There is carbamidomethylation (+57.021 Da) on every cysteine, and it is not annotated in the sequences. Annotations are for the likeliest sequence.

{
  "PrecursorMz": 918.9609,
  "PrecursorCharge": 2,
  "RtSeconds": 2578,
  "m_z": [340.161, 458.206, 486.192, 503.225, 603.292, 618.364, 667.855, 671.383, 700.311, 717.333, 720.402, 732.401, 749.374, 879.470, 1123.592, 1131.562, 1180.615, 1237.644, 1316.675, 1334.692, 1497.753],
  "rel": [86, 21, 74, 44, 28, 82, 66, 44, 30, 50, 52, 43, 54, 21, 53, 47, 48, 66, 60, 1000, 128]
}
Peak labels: b4 340.161, b5-NH3 486.192, b5 503.225, internal-PFFNP 603.292, y6 618.364, y13(2+) 667.855, y7 732.401, y14(2+) 749.374, y8 879.470, y10 1123.592, y11 1180.615, y12 1237.644, y13 1334.692, y14 1497.753
Likeliest peptide: GNPAYPGGPFFNPLGFGK
Estimated probability: 90%
Could also be: none
Formula: C89H121N21O22
Theoretical neutral mass: 1835.8995 Da
Backbone bonds with an ion: 8 of 17
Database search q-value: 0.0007
Source protein: Photosystem I chlorophyll a/b-binding protein 3-1, chloroplastic (LHCA3, Q9SY97)
Location: 196-213
Organism: Arabidopsis thaliana
Neutral mass: 1835.907 Da
Termini: one end was not made by the enzyme
Order taken from the database: G1-A4, P9-F10, P13-K18

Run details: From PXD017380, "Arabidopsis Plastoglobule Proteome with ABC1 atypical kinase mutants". Biological source: Arabidopsis thaliana. Experimental condition: strain: Col-0; time: 2.5 weeks growth; medium: soil, 16 hour photoperiod. The sample was digested using trypsin. Acquisition was done on Q Exactive.